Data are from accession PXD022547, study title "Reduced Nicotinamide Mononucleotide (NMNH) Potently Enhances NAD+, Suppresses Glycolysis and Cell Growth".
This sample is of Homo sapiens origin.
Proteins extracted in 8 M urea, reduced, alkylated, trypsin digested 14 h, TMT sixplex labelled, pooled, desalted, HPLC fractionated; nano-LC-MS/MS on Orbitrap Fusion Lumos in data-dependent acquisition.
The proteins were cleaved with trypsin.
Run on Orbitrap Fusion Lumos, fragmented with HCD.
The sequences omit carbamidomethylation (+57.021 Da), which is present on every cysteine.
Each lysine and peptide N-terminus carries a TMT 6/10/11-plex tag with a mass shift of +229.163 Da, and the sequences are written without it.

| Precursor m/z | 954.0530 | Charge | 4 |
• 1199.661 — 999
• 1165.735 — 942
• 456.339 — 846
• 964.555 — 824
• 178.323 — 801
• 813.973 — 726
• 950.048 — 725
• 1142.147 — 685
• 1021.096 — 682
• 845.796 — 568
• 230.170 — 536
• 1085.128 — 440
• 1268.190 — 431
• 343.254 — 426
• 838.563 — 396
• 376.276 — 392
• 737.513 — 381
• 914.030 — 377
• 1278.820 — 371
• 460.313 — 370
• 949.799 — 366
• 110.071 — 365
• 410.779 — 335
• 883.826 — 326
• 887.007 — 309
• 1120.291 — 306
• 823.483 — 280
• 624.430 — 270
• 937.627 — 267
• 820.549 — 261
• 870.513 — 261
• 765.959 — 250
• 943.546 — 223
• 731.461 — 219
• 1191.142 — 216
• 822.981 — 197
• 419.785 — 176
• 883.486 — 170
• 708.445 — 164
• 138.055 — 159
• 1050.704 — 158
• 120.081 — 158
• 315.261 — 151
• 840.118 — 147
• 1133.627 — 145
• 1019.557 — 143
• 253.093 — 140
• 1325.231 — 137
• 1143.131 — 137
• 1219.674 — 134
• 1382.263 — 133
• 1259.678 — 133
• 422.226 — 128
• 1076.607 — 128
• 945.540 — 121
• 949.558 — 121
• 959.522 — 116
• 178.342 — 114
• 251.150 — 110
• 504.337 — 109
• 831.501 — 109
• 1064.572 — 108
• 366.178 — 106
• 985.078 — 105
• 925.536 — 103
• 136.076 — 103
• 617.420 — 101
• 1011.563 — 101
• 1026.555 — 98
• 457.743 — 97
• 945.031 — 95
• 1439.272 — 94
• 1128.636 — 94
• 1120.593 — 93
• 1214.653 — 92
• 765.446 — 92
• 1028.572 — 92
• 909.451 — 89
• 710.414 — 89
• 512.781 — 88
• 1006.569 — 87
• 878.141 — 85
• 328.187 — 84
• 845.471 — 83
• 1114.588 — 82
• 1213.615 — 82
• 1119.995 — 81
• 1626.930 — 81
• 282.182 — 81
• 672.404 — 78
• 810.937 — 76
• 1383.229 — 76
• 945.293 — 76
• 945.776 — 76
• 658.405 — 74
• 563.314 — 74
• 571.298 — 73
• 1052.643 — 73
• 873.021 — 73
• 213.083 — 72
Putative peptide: LLPALTVLDIHDNQLTSLPSAIRELENLQK, 99%
Modifications: only the fixed ones
Calculated mass: 3812.1817 Da
Precursor mass error: +0.3 ppm
Intensity explained: 73%
Bonds covered: 22 of 29
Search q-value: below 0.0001
Protein: Leucine-rich repeat-containing protein 40 (LRRC40, Q9H9A6)
Precursor neutral mass: 3812.183 Da
Explained peaks: 110.071 -> H immonium, 230.170 -> tag ion, 251.150 -> int(IH), 253.093 -> int(HD), 282.182 -> int(LPA), 315.261 -> a1, 328.187 -> int(VLD), 343.254 -> b1, 366.178 -> int(DIH), 376.276 -> y1, 456.339 -> b2, 504.337 -> y2, 617.420 -> y3, 624.430 -> b4, 708.445 -> b11^2+, 731.461 -> y4, 737.513 -> b5, 765.446 -> y11^2+, 765.959 -> b12^2+, 813.973 -> y12^2+, 820.549 -> b6-H2O, 822.981 -> b13^2+, 823.483 -> b13^2+ isotope, 838.563 -> b6, 845.796 -> y20^3+, 870.513 -> y13^2+, 883.486 -> y21^3+, 883.826 -> y21^3+ isotope, 887.007 -> b14^2+, 914.030 -> y14^2+, 937.627 -> b7, 943.546 -> b15^2+, 949.558 -> prec-H2O^4+, 949.799 -> prec-NH3^4+, 950.048 -> prec-NH3^4+ isotope, 959.522 -> y23^3+, 964.555 -> y15^2+, 985.078 -> b16-H2O^2+, 1021.096 -> y16^2+, 1050.704 -> b8, 1076.607 -> y17-NH3^2+, 1085.128 -> y17^2+, 1133.627 -> y18-NH3^2+, 1142.147 -> y18^2+, 1165.735 -> b9, 1191.142 -> y19-NH3^2+, 1199.661 -> y19^2+, 1259.678 -> y20-NH3^2+, 1268.190 -> y20^2+, 1278.820 -> b10, 1626.930 -> y12